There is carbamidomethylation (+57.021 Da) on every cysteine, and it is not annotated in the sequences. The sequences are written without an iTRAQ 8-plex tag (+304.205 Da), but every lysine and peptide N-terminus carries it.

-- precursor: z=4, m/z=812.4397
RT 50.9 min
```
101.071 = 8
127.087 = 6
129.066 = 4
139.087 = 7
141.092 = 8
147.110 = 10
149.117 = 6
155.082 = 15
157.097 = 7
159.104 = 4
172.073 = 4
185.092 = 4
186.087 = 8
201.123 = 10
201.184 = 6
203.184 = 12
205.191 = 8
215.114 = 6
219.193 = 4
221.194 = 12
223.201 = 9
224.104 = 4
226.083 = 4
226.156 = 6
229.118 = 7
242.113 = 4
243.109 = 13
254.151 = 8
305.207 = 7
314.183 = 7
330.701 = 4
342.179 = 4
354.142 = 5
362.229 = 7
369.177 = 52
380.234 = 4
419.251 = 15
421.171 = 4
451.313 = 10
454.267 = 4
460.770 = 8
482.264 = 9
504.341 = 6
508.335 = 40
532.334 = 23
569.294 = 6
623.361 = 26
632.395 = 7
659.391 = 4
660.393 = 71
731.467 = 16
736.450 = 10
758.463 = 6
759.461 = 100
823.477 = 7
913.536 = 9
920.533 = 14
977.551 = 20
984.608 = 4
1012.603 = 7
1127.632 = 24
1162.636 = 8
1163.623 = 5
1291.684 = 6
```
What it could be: {"GGIQVPGVDISSSLGGGAVEGQGPSLDGK": "99%"}
Modified residues: only the fixed ones | Theoretical neutral mass: 3245.7353 Da | Neutral mass: 3245.730 Da
Peak annotations:
  101.071 immonium Q
  127.087 int PG-CO
  129.066 int GA
  155.082 int PG
  157.097 int GV
  185.092 int PS
  186.087 int GQ
  201.123 int IS
  229.118 int DI
  242.113 int GPS
  243.109 int GQG
  362.229 b(1)
  369.177 int PGVD
  419.251 b(2)
  451.313 y(1)
  460.770 y(6)^2+
  504.341 a(3)
  508.335 y(2)
  532.334 b(3)
  623.361 y(3)
  632.395 a(4)
  660.393 b(4)
  731.467 a(5)
  736.450 y(4)
  759.461 b(5)
  823.477 y(5)
  913.536 b(7)
  920.533 y(6)
  977.551 y(7)
  984.608 a(8)
  1012.603 b(8)
  1127.632 b(9)
  1162.636 y(9)
  1291.684 y(10)

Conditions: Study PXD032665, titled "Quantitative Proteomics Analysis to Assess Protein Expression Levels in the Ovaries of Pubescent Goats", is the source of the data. Derived from Capra hircus. Recorded for this sample: strain: Anhui white goat; material: ovary; itraq mix: prepubertal and pubertal ovaries. The enzyme used for digestion was trypsin. The instrument in this experiment was Q Exactive HF.